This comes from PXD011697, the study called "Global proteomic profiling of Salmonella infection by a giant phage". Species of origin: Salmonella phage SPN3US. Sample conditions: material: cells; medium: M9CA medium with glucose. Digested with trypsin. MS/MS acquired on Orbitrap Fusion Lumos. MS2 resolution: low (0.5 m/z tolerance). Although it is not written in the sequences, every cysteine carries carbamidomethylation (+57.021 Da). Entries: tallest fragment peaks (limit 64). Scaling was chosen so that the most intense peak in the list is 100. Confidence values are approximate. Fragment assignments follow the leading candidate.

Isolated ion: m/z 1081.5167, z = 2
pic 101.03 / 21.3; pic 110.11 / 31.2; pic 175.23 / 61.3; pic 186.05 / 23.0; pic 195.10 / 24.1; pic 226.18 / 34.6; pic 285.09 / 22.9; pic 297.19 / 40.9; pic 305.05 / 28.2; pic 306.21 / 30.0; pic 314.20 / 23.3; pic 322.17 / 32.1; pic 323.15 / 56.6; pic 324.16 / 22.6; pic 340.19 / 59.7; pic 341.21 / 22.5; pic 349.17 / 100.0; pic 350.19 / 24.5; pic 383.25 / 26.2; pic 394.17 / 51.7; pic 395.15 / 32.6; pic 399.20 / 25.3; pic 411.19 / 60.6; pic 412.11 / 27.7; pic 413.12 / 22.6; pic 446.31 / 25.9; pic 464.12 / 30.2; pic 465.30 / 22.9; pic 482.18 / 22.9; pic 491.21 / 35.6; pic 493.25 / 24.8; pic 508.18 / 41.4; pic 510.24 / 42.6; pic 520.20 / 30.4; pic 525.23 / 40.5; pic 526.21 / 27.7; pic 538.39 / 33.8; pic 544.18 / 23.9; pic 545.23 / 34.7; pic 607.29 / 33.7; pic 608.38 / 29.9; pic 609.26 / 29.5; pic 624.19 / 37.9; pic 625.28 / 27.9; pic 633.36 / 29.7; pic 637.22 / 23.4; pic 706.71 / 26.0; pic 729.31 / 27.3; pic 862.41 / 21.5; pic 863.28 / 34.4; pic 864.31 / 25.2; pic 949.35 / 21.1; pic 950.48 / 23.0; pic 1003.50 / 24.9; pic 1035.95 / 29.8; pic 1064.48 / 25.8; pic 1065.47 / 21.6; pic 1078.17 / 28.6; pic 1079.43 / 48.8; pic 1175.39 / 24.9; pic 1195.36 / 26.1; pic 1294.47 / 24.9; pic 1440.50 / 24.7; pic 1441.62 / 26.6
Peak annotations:
y(1) +R: 175.23
y(3) +SS: 349.17
y(4) +D: 464.12
y(8): 862.41
y(9) +S: 949.35
b(3) +NPQ: 340.19
b(4) +A: 411.19
b(5) +N: 525.23
b(6) +V: 624.19
y(5)-H2O: 545.23
y(11)-H2O: 1175.39
b(2)-NH3: 195.10
b(3)-H2O: 322.17
b(3)-NH3: 323.15
b(4)-NH3: 394.17
b(5)-NH3: 508.18
b(6)-NH3: 607.29
a(4): 383.25
y(3) M+1: 350.19
Ranked matches:
1. NPQANVVFVDESPMAVDSSR, 0.99
Mods: none
Calculated mass: 2161.0110 Da
Mass error: +3.6 ppm
Matched intensity: 38%
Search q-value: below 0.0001
Order taken from the database: N1-Q3, V7-E11, P13-V16